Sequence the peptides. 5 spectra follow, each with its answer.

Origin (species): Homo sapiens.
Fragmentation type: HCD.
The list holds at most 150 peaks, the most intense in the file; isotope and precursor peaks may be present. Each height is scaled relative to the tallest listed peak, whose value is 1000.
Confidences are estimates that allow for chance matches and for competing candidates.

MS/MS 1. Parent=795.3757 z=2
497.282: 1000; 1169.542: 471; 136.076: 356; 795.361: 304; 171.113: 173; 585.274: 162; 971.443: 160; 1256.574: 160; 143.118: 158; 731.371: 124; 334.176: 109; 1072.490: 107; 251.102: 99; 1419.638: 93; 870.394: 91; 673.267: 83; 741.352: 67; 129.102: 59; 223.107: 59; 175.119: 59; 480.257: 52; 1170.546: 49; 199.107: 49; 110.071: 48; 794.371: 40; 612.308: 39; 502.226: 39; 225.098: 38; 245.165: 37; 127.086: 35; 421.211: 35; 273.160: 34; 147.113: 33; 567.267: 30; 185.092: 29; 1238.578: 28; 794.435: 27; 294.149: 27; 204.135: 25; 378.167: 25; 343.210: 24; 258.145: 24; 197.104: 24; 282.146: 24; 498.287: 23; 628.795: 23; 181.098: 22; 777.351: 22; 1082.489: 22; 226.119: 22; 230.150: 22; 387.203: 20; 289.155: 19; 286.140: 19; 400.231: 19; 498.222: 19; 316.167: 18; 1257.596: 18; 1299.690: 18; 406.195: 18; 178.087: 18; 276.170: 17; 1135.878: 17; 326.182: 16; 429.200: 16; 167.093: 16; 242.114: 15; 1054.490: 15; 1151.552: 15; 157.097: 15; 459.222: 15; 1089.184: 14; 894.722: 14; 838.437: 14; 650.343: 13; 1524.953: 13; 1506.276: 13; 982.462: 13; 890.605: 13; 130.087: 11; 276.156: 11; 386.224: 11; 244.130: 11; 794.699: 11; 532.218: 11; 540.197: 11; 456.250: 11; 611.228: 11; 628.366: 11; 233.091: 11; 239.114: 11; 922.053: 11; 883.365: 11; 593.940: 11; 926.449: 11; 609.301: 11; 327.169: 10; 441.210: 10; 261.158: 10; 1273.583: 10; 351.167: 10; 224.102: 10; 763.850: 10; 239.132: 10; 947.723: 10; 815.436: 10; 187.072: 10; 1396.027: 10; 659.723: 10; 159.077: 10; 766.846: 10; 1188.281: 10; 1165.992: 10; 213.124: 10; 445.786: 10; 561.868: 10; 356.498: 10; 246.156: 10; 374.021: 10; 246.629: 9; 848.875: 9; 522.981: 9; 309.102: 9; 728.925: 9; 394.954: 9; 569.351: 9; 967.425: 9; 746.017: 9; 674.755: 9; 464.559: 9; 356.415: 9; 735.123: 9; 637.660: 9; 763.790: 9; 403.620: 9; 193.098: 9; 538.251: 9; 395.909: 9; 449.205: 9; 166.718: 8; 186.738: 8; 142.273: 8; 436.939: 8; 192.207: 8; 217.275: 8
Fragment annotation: 175.119 y1, 246.156 y2, 343.210 y3, 400.231 y4, 497.282 y5, 612.308 y6, 741.352 y7, 870.394 y8, 971.443 y9, 1072.490 y10, 1169.542 y11, 585.274 y11++, 1256.574 y12, 628.795 y12++, 1419.638 y13, 171.113 b2, 334.176 b3, 421.211 b4, 326.182 y3-NH3, 480.257 y5-NH3, 316.167 b3-H2O, 143.118 a2, 157.097 int(SP-CO), 181.098 int(PT-H2O), 185.092 int(SP), 199.107 int(PT), 223.107 int(YS-CO), 226.119 int(GPA), 233.091 int(YS-H2O), 251.102 int(YS), 286.140 int(SPT), 429.200 int(PTTE), 449.205 int(YSPT), 673.267 int(PTTEED), 136.076 imm(Y), 498.287 y5 M+1, 1170.546 y11 M+1
Suggested sequence: AVYSPTTEEDPGPAR
Match confidence: 0.99
Formula: C68H104N18O26; Monoisotopic mass: 1588.7369 Da; Observed mass: 1588.737 Da

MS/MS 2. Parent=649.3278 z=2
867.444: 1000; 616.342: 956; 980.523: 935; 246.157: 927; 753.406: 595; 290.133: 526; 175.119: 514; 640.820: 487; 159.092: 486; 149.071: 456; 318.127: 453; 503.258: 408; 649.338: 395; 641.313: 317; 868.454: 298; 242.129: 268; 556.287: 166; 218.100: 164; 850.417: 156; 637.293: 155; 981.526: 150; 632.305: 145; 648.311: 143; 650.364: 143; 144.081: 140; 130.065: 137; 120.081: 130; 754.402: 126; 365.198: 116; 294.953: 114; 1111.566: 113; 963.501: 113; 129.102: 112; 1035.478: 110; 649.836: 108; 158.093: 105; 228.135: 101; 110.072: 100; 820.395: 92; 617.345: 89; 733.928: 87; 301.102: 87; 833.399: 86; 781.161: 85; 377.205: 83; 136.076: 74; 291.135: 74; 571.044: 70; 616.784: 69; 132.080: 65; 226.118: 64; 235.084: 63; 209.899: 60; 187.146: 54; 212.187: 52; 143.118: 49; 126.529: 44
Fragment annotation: 175.119 y1, 246.157 y2, 503.258 y4, 616.342 y5, 753.406 y6, 377.205 y6++, 867.444 y7, 980.523 y8, 1111.566 y9, 556.287 y9++, 318.127 b2, 158.093 y1-NH3, 850.417 y7-NH3, 963.501 y8-NH3, 1035.478 b8-NH3, 290.133 a2, 640.820 precursor-NH3++, 228.135 int(IN), 110.072 imm(H), 159.092 imm(W), 291.135 a2 M+1, 617.345 y5 M+1, 868.454 y7 M+1, 981.526 y8 M+1
Suggested sequence: WMINHLQEAR
Match confidence: 0.99
Formula: C57H88N18O15S; Monoisotopic mass: 1296.6397 Da; Observed mass: 1296.641 Da

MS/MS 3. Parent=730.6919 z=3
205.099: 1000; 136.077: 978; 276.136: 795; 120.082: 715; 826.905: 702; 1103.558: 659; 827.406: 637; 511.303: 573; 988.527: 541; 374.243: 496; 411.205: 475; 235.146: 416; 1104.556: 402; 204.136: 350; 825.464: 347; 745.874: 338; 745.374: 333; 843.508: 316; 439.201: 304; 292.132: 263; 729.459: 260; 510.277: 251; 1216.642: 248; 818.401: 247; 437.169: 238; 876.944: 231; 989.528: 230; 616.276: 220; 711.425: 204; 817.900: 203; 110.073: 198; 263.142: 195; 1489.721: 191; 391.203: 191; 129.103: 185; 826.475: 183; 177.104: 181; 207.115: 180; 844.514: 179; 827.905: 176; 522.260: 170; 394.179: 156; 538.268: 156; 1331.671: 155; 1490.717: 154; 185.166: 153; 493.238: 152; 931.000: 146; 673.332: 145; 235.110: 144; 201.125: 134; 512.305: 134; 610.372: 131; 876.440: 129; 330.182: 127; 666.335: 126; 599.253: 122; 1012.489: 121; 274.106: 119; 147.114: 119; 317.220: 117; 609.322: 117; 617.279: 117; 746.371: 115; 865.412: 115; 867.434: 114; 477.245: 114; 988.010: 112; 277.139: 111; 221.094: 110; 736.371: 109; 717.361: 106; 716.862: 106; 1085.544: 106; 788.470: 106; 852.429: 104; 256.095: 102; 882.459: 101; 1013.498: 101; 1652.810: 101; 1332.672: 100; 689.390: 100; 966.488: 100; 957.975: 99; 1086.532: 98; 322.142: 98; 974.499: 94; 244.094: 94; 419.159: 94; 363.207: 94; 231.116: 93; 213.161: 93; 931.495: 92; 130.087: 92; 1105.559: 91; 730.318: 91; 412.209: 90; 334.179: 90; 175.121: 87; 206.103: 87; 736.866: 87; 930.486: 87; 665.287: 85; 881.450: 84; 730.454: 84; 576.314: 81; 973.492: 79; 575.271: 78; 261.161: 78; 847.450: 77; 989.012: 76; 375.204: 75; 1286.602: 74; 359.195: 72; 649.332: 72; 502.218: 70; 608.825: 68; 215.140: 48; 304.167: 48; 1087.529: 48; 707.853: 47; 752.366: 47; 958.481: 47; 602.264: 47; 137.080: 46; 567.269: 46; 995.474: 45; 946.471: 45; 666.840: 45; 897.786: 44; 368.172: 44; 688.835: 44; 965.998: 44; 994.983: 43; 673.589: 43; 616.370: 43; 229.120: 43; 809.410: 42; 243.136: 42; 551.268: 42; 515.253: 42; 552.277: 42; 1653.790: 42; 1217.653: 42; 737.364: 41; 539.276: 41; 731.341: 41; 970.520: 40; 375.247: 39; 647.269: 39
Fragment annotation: 147.114 y1, 204.136 y2, 317.220 y3, 374.243 y4, 511.303 y5, 610.372 y6, 711.425 y7, 825.464 y8, 988.527 y9, 1103.558 y10, 1216.642 y11, 608.825 y11++, 1331.671 y12, 666.335 y12++, 716.862 y13++, 745.374 y14++, 1652.810 y15, 826.905 y15++, 876.440 y16++, 957.975 y17++, 205.099 b2, 276.136 b3, 439.201 b4, 538.268 b5, 129.103 y1-H2O, 130.087 y1-NH3, 970.520 y9-H2O, 1085.544 y10-H2O, 1086.532 y10-NH3, 707.853 y13-H2O++, 736.371 y14-H2O++, 817.900 y15-H2O++, 867.434 y16-H2O++, 177.104 a2, 411.205 a4, 510.277 a5, 201.125 int(TV), 207.115 int(AY-CO), 221.094 int(YG), 229.120 int(DI), 235.110 int(AY), 235.146 int(YV-CO), 256.095 int(GTD-H2O), 263.142 int(YV), 274.106 int(GTD), 292.132 int(GAY), 322.142 int(YGT), 334.179 int(AYV), 391.203 int(GAYV), 437.169 int(YGTD), 110.073 imm(H), 120.082 imm(F), 136.077 imm(Y), 137.080 imm(Y) M+1, 206.103 b2 M+1, 277.139 b3 M+1, 375.247 y4 M+1, 412.209 a4 M+1, 512.305 y5 M+1, 539.276 b5 M+1, 666.840 y12++ M+1, 717.361 y13++ M+1, 736.866 y14-H2O++ M+1, 737.364 y14-H2O++ M+2, 745.874 y14++ M+1, 746.371 y14++ M+2, 818.401 y15-H2O++ M+1, 826.475 y8 M+1, 827.406 y15++ M+1, 827.905 y15++ M+2, 876.944 y16++ M+1, 958.481 y17++ M+1, 989.528 y9 M+1, 1087.529 y10-NH3 M+1, 1104.556 y10 M+1, 1105.559 y10 M+2, 1217.653 y11 M+1, 1332.672 y12 M+1
Suggested sequence: FGAYVYGTDIDYNTVHGLGK
Match confidence: 0.99
Formula: C101H144N24O31; Monoisotopic mass: 2189.0429 Da; Observed mass: 2189.054 Da

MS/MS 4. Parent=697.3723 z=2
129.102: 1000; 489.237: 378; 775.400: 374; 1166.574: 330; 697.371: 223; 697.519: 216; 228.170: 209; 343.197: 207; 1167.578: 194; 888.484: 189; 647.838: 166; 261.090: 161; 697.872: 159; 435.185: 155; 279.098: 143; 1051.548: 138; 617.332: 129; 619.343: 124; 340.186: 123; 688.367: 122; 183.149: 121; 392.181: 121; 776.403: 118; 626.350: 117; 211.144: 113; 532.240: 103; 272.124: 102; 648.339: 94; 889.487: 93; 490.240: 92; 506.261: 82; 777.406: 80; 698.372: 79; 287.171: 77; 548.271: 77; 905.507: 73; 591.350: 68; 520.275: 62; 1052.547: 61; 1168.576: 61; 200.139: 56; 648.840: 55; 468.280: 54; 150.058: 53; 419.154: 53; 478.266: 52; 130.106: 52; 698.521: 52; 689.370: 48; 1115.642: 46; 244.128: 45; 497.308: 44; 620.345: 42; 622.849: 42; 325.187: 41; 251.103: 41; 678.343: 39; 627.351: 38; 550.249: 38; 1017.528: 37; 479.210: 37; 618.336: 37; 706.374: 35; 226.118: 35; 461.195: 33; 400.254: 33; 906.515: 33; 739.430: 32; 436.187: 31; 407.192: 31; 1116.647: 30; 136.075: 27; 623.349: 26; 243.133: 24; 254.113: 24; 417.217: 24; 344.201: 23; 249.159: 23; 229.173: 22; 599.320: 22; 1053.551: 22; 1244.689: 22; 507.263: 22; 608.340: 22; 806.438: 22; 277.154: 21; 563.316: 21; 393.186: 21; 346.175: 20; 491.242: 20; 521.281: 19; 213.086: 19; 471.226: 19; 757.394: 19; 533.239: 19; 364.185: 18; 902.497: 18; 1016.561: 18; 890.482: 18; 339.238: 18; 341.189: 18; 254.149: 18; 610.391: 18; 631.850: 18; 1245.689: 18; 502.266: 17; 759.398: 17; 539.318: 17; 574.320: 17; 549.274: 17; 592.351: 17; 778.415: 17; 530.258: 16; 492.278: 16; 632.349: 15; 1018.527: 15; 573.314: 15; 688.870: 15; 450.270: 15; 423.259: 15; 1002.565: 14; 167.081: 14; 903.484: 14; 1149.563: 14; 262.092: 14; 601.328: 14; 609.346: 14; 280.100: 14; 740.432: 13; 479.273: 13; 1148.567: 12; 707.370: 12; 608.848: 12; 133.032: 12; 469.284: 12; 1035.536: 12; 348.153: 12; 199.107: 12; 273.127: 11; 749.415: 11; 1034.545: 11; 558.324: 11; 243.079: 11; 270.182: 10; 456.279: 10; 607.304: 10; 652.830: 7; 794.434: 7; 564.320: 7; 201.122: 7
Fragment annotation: 150.058 y1, 279.098 y2, 392.181 y3, 489.237 y4, 617.332 y5, 688.367 y6, 775.400 y7, 888.484 y8, 1051.548 y9, 1166.574 y10, 647.838 y11++, 228.170 b2, 343.197 b3, 506.261 b4, 619.343 b5, 706.374 b6, 905.507 b8, 1002.565 b9, 1115.642 b10, 558.324 b10++, 1244.689 b11, 622.849 b11++, 261.090 y2-H2O, 471.226 y4-H2O, 599.320 y5-H2O, 757.394 y7-H2O, 1148.567 y10-H2O, 211.144 b2-NH3, 325.187 b3-H2O, 601.328 b5-H2O, 759.398 b7-H2O, 478.266 a4, 591.350 a5, 697.371 precursor++, 200.139 int(AK), 201.122 int(IS), 243.133 int(LE), 244.128 int(KD), 249.159 int(YI-CO), 277.154 int(YI), 287.171 int(SAK), 339.238 int(KPL), 340.186 int(PLE), 346.175 int(YIS-H2O), 364.185 int(YIS), 400.254 int(ISAK), 407.192 int(KDY), 468.280 int(KPLE), 479.210 int(DYIS), 520.275 int(KDYI), 136.075 imm(Y), 229.173 b2 M+1, 262.092 y2-H2O M+1, 280.100 y2 M+1, 341.189 int(PLE) M+1, 344.201 b3 M+1, 393.186 y3 M+1, 469.284 int(KPLE) M+1, 479.273 a4 M+1, 490.240 y4 M+1, 491.242 y4 M+2, 507.263 b4 M+1, 521.281 int(KDYI) M+1, 592.351 a5 M+1, 618.336 y5 M+1, 620.345 b5 M+1, 623.349 b11++ M+1, 648.339 y11++ M+1, 648.840 y11++ M+2, 689.370 y6 M+1, 697.872 precursor++ M+1, 698.372 precursor++ M+2, 776.403 y7 M+1, 777.406 y7 M+2, 778.415 y7 M+3, 889.487 y8 M+1, 890.482 y8 M+2, 906.515 b8 M+1, 1052.547 y9 M+1, 1053.551 y9 M+2, 1116.647 b10 M+1, 1149.563 y10-H2O M+1, 1167.578 y10 M+1, 1168.576 y10 M+2, 1245.689 b11 M+1
Suggested sequence: VKDYISAKPLEM
Match confidence: 0.99
Formula: C63H104N14O19S; Monoisotopic mass: 1392.7323 Da; Observed mass: 1392.730 Da

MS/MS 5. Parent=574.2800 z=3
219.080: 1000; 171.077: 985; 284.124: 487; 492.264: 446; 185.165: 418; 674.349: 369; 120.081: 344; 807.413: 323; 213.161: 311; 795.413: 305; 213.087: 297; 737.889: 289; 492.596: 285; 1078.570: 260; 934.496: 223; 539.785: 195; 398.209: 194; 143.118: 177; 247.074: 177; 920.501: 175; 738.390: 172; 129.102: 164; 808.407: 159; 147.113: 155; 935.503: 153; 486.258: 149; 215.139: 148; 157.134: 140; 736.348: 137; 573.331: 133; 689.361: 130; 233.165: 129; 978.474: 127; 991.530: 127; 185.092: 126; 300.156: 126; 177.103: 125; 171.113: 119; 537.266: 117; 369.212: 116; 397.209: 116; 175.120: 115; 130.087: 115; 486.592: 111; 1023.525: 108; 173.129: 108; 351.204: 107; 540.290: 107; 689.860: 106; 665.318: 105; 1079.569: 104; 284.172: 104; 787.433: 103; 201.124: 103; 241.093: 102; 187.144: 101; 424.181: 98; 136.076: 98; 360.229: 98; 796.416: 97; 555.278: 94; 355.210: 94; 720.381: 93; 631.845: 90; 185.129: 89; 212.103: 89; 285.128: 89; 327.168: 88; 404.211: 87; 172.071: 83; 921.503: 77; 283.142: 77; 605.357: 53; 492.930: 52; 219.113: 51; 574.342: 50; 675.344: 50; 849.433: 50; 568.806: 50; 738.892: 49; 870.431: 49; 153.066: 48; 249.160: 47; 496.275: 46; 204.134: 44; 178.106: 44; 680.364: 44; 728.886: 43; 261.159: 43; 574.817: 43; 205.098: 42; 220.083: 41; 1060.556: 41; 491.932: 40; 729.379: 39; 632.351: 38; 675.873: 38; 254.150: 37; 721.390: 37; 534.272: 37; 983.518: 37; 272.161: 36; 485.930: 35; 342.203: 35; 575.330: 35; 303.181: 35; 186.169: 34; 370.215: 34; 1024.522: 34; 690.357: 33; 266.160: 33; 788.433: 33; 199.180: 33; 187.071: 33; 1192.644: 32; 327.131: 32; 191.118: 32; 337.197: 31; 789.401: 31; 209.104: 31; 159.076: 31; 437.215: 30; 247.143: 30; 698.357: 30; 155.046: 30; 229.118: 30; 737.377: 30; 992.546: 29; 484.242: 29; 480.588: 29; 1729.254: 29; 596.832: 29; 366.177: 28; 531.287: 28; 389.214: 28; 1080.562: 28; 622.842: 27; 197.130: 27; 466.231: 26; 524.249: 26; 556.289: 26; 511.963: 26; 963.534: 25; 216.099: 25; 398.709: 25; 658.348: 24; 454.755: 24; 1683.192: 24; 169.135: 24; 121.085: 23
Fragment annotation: 147.113 y1, 284.172 y2, 355.210 y3, 492.264 y4, 605.357 y5, 303.181 y5++, 720.381 y6, 807.413 y7, 404.211 y7++, 920.501 y8, 991.530 y9, 496.275 y9++, 1078.570 y10, 539.785 y10++, 631.845 y12++, 689.361 y13++, 737.889 y14++, 247.074 b2, 129.102 y1-H2O, 130.087 y1-NH3, 266.160 y2-H2O, 337.197 y3-H2O, 789.401 y7-H2O, 1060.556 y10-H2O, 622.842 y12-H2O++, 680.364 y13-H2O++, 728.886 y14-H2O++, 219.080 a2, 254.150 int(ALS-H2O), 272.161 int(ALS), 284.124 int(PN[Deamidated]A), 300.156 int(N[Deamidated]AL), 366.177 int(DLH), 397.209 int(PN[Deamidated]AL), 437.215 int(DLHA), 484.242 int(PN[Deamidated]ALS), 555.278 int(PN[Deamidated]ALSA), 220.083 a2 M+1, 285.128 int(PN[Deamidated]A) M+1, 540.290 y10++ M+1, 632.351 y12++ M+1, 689.860 y13++ M+1, 690.357 y13++ M+2, 721.390 y6 M+1, 738.390 y14++ M+1, 738.892 y14++ M+2, 921.503 y8 M+1, 1079.569 y10 M+1
Suggested sequence: DMPN[Deamidated]ALSALSDLHAHK
Match confidence: 0.99
Formula: C73H117N21O25S; Monoisotopic mass: 1719.8250 Da; Observed mass: 1719.818 Da